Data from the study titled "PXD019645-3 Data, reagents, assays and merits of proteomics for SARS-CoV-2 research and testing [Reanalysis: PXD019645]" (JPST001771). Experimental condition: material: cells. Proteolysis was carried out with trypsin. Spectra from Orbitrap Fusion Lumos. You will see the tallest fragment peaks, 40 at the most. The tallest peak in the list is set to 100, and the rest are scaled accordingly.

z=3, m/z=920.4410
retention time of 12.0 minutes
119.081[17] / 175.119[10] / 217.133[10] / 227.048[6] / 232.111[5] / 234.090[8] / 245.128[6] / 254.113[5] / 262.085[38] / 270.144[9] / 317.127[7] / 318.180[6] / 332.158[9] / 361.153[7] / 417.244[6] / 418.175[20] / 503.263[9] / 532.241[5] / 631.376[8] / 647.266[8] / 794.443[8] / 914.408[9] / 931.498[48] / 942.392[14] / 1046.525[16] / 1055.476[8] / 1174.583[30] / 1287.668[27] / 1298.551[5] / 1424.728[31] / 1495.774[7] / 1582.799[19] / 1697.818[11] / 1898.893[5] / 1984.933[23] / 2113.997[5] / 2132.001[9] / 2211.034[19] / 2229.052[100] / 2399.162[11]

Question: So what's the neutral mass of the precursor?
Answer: By the relation M = (m/z − 1.00728) × 3, M is 2758.301 Da.

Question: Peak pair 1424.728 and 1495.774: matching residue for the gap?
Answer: The interval measures 71.046 and matches alanine (A), residue mass 71.037.

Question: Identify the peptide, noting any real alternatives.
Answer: TC(cam)VGLPFSAEDSAHIQDHYTLLER, 0.99

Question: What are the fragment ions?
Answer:
ion	m/z
y1	175.119
y3	417.244
y5	631.376
y6	794.443
y7	931.498
y8	1046.525
y9	1174.583
y10	1287.668
y11	1424.728
y12	1495.774
y13	1582.799
y14	1697.818
y17	1984.933
y18	2132.001
y19	2229.052
y21	2399.162
b2	262.085
b3	361.153
b4	418.175
y18-H2O	2113.997
y19-H2O	2211.034
a2	234.090
int(PF-CO)	217.133
int(PF)	245.128
int(C(cam)VG)	317.127
int(PFS)	332.158
int(PFSAE)	532.241
int(PFSAED)	647.266

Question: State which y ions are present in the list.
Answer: y1, y3, y5, y6, y7, y8, y9, y10, y11, y12, y13, y14, y17, y18, y19 and y21.